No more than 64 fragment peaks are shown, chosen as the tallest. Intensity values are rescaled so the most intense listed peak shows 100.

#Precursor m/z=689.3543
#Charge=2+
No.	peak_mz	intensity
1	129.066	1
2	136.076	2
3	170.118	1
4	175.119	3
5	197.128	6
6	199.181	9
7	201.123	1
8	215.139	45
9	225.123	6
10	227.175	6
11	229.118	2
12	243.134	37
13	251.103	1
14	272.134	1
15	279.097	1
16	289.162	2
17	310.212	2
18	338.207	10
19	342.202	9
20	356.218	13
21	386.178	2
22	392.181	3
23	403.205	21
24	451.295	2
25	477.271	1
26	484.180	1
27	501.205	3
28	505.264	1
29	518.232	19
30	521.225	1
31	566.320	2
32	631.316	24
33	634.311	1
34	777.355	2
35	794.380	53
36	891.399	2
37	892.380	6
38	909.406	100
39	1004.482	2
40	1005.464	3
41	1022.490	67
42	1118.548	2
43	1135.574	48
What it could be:
- EILLDYIDNNR (prob. 99%)
Modified residues: none | Formula: C60H96N16O21 | Precursor mass error: +0.3 ppm | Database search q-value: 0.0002 | Organism: Trichoplusia ni | Neutral mass: 1376.694 Da
Ion assignments: 136.08 imm(Y); 175.12 y1; 199.18 IL-CO internal; 201.12 LD-CO internal; 215.14 a2; 225.12 b2-H2O; 227.18 IL internal; 229.12 LD internal; 243.13 b2; 251.10 DY-CO internal; 272.13 y2-NH3; 279.10 DY internal; 289.16 y2; 338.21 b3-H2O; 342.20 LLD internal; 356.22 b3; 386.18 y3-NH3; 392.18 LDY internal; 403.21 y3; 451.30 b4-H2O; 501.21 y4-NH3; 505.26 LLDY internal; 518.23 y4; 566.32 b5-H2O; 631.32 y5; 777.36 y6-NH3; 794.38 y6; 891.40 y7-H2O; 892.38 y7-NH3; 909.41 y7; 1004.48 y8-H2O; 1005.46 y8-NH3; 1022.49 y8; 1118.55 y9-NH3; 1135.57 y9

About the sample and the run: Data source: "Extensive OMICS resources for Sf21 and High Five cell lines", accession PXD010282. The study's record names Spodoptera frugiperda and Trichoplusia ni. Sample conditions: strain: High Five; material: cells; extract: tryptic peptides, high pH reversed-phase prefractionated; method: MaxQuant Andromeda peak list, HCD FTMS. Protein cleavage by trypsin. Fragment m/z values are singly charged equivalents where a charge could be assigned, and as recorded otherwise.